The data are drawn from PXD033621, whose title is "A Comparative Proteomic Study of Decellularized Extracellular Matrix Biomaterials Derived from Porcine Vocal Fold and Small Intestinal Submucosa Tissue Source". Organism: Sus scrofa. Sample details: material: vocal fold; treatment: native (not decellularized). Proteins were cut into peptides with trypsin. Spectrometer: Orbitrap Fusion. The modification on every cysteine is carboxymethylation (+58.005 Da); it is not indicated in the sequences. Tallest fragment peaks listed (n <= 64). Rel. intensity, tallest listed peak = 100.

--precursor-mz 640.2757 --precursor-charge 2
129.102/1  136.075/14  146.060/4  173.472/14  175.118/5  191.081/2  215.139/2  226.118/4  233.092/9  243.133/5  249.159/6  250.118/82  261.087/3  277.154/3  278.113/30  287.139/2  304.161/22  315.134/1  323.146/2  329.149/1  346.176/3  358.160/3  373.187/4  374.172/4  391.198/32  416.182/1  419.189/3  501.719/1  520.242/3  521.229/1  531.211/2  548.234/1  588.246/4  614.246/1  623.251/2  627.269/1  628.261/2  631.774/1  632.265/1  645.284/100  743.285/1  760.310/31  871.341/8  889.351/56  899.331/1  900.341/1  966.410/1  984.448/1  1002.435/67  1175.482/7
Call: NYLEDPEDER
Posterior probability: 99%
Modifications: none; Chemical formula: C53H78N14O23; Precursor error: +0.3 ppm; Organism: Sus scrofa; Measured neutral mass: 1278.537 Da
Assigned peaks:
645.284: y5
250.118: a2
1002.435: y8
889.351: y7
391.198: b3
760.310: y6
278.113: b2
304.161: y2
136.075: immonium Y
871.341: y7-18
249.159: internal-YL-28
175.118: y1
243.133: internal-LE
374.172: b3-17
373.187: b3-18
419.189: y3
277.154: internal-YL
261.087: b2-17
358.160: internal-LED
520.242: b4
628.261: y5-17
323.146: y5^2+
215.139: internal-LE-28
531.211: y4-17
287.139: y2-17
627.269: y5-18
548.234: y4
501.719: y8^2+
743.285: y6-17